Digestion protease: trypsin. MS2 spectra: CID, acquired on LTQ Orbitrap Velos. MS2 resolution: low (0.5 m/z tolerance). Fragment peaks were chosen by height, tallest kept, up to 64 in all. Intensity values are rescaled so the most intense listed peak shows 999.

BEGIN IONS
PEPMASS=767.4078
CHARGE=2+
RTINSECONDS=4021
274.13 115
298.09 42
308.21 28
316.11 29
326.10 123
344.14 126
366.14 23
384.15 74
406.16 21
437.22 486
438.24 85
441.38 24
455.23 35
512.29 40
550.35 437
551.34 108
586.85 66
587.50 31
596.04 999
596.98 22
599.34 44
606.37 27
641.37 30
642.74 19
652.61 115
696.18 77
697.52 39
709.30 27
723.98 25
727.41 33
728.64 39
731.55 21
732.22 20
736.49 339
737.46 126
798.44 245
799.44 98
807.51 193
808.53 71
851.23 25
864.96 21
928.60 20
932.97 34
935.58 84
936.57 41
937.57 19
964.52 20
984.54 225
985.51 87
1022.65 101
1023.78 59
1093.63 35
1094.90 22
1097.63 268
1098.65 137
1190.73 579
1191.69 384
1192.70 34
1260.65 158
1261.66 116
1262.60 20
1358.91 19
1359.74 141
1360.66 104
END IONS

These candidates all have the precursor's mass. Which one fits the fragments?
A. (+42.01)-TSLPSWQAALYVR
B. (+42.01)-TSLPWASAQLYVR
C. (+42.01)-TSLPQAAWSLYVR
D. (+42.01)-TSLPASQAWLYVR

D
Matched fragment ions of the b and y series: 14 for A, 14 for B, 14 for C and 22 for D.

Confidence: 99%
Ions assigned:
- y2, 274.13
- a3, 316.11
- b3-H2O, 326.10
- b3, 344.14
- y3, 437.22
- y3+i, 438.24
- b4, 441.38
- b5, 512.29
- y4, 550.35
- y4+i, 551.34
- y10-H2O^2, 586.85
- y10^2, 596.04
- b6, 599.34
- y11^2, 652.61
- b7-H2O, 709.30
- b7, 727.41
- y5, 736.49
- y5+i, 737.46
- b8, 798.44
- b8+i, 799.44
- y6, 807.51
- y6+i, 808.53
- y7, 935.58
- y7+i, 936.57
- b9, 984.54
- b9+i, 985.51
- y8, 1022.65
- y8+i, 1023.78
- y9, 1093.63
- b10, 1097.63
- b10+i, 1098.65
- y10, 1190.73
- y10+i, 1191.69
- b11, 1260.65
- b11+i, 1261.66
- b12, 1359.74
- b12+i, 1360.66